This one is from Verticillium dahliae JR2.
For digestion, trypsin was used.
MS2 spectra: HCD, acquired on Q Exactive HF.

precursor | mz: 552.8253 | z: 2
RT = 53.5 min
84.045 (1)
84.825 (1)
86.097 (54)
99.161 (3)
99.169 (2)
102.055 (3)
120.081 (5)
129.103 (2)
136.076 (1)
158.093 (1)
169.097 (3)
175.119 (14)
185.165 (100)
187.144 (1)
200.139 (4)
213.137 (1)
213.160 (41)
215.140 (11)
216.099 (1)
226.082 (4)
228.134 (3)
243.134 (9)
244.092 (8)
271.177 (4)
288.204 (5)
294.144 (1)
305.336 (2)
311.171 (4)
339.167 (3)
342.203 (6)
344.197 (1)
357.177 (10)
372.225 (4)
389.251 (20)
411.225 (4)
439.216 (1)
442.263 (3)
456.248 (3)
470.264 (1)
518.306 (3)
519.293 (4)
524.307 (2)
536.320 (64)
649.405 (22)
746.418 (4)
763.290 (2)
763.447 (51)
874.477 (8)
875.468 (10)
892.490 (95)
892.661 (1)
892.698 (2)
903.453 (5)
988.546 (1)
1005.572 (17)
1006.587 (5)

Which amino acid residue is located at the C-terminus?
R = arginine.

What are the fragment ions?
mz,ion
175.119,y1
288.204,y2
389.251,y3
536.320,y4
649.405,y5
763.447,y6
892.490,y7
1005.572,y8
213.160,b2
342.203,b3
456.248,b4
158.093,y1-NH3
271.177,y2-NH3
372.225,y3-NH3
518.306,y4-H2O
519.293,y4-NH3
746.418,y6-NH3
874.477,y7-H2O
875.468,y7-NH3
988.546,y8-NH3
439.216,b4-NH3
185.165,a2
187.144,internal-TL-CO
200.139,internal-NI-CO
215.140,internal-TL
216.099,internal-EN-CO
226.082,internal-EN-H2O
228.134,internal-NI
243.134,internal-LE
244.092,internal-EN
339.167,internal-LEN-H2O
357.177,internal-LEN
470.264,internal-LENI
84.045,imm. E-H2O
86.097,imm. L/I
102.055,imm. E
120.081,imm. F

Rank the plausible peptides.
1. VLENIFTLR - high, 99%

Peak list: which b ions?
b2, b3 and b4.